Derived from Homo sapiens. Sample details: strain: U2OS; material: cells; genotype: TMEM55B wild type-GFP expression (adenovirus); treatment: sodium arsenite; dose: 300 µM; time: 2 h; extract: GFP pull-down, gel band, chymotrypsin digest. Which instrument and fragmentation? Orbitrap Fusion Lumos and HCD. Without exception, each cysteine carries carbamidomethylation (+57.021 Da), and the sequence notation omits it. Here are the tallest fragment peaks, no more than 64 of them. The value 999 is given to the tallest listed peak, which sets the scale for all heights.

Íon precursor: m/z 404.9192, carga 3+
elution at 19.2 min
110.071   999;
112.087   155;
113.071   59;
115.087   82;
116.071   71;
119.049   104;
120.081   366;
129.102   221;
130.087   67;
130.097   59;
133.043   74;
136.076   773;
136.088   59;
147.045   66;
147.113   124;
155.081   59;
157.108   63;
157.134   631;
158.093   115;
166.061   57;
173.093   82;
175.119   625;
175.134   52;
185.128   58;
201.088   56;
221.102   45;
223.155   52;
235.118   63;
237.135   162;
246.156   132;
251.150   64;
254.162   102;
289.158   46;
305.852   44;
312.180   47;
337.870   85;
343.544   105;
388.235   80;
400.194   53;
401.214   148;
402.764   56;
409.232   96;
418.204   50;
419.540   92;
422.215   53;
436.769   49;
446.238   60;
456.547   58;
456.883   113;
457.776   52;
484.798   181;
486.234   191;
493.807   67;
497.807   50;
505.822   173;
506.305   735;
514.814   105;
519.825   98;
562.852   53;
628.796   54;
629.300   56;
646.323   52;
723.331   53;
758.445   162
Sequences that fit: {"ALPRPIRPHR": "high"}
Modifications: none
Formula: C54H93N21O11
Monoisotopic mass: 1211.7363 Da
Bond coverage: 5 of 9
Observed mass: 1211.736 Da
Ions assigned:
- 110.071: Imm-H
- 506.305: y8-NH3(2+)
- 157.134: a2
- 175.119: y1
- 758.445: y6-NH3
- 112.087: Imm-R-NH3
- 158.093: y1-NH3
- 343.544: y8(3+)
- 514.814: y8(2+)
- 254.162: internal PR
- 519.825: b9(2+)
- 409.232: y3
- 388.235: y6(2+)
- 235.118: internal PH
- 157.108: y1-H2O
- 185.128: b2
- 402.764: b7(2+)
- 562.852: y9-NH3(2+)
- 457.776: y7-NH3(2+)
- 312.180: y2